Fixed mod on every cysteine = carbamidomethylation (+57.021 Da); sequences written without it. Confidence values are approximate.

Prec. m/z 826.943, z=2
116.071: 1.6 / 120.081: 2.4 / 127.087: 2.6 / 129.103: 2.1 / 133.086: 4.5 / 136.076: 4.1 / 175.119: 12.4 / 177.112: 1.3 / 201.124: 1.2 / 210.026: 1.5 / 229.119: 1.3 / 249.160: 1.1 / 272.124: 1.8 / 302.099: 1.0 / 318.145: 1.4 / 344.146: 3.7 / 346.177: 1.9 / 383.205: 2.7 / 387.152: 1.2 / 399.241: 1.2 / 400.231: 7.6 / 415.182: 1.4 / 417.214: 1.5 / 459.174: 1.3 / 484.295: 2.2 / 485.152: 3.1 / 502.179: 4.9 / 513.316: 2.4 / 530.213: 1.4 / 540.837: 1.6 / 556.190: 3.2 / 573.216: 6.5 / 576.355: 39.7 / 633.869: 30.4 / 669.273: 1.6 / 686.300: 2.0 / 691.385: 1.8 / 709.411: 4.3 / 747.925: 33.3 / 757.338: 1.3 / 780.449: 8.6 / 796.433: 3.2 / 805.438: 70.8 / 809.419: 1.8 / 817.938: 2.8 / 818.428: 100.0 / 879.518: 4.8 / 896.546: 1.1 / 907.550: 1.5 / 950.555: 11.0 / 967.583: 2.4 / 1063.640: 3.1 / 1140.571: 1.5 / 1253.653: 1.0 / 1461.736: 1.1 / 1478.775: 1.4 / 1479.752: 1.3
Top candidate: (carb)-DLDDAIAVAGRIPGAR
Certainty: tentative
Measured neutral mass: 1651.871 Da
Fragment matches:
y1: 175.119
int. LD-CO: 201.124
int. LD: 229.119
b2: 272.124
int. DDA: 302.099
int. LDD: 344.146
y4-NH3: 383.205
b3: 387.152
y8++: 399.241
y4: 400.231
int. LDDA: 415.182
y10++: 484.295
b4: 502.179
y5: 513.316
y11++: 540.837
b5: 573.216
y12++: 576.355
y13++: 633.869
b6: 686.300
y14++: 691.385
y7-NH3: 709.411
y15++: 747.925
b7: 757.338
y8-NH3: 780.449
precursor-H2O++: 817.938
precursor-NH3++: 818.428
y9-NH3: 879.518
y9: 896.546
y10-NH3: 950.555
y10: 967.583
y11-NH3: 1063.640
b11: 1140.571
b12: 1253.653
b15-NH3: 1461.736
b15: 1478.775

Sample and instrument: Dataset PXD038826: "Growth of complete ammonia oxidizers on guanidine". The sample material stems from Candidatus Nitrospira inopinata. The proteins underwent trypsin digestion. The instrument in this experiment was Q Exactive HF; ions were fragmented by HCD.